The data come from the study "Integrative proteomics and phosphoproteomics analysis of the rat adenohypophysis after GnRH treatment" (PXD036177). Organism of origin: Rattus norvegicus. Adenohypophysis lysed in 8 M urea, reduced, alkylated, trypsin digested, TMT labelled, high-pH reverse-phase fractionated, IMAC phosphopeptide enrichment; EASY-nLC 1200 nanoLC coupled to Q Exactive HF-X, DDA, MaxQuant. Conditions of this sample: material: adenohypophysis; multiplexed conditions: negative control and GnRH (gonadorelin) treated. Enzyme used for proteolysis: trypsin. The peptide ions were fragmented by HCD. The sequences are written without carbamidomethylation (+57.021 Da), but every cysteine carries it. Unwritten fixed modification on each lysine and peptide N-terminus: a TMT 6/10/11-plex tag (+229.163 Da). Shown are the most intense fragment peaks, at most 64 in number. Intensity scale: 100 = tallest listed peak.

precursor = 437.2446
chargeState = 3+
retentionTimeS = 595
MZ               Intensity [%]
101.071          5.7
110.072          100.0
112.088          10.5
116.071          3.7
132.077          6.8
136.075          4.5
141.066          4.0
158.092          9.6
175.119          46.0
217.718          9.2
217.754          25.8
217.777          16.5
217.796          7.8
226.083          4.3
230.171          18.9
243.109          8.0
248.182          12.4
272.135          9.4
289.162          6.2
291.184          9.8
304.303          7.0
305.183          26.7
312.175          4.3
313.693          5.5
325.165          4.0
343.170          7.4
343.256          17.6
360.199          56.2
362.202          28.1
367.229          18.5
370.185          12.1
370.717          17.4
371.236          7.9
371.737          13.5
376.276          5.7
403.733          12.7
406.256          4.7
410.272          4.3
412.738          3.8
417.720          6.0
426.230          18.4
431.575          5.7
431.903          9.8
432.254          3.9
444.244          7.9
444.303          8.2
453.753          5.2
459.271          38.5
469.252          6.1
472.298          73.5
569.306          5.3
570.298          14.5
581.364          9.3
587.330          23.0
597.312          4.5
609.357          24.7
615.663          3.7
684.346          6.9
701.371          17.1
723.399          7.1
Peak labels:
mz,ion
175.12,y1 +R
289.16,y2 +N
360.20,y3 +A
459.27,y4 +V
587.33,y5 +Q
701.37,y6 +N
343.26,b1 +I
472.30,b2 +E
609.36,b3 +H
305.18,b3^2
723.40,b4 +N
362.20,b4^2
426.23,b5^2 +Q
158.09,y1-17
272.14,y2-17
343.17,y3-17
570.30,y5-17
684.35,y6-17
417.72,b5-17^2
444.30,a2
581.36,a3
431.58,p-17^3
243.11,int. NQ
101.07,imm(Q)
110.07,imm(H)
112.09,imm(R-17)
230.17,cleaved tag
Leading candidate: IEHNQVANR [99%]
Theoretical neutral mass: 1308.7101 Da
Mass error: +1.4 ppm
Intensity explained: 69%
Protein match: Thymopoietin, isoform CRA_c (Tmpo, A6IFV7)
Location: 216-224
Species: Rattus norvegicus
Measured neutral mass: 1308.712 Da
Order not fixed by the main ion series: none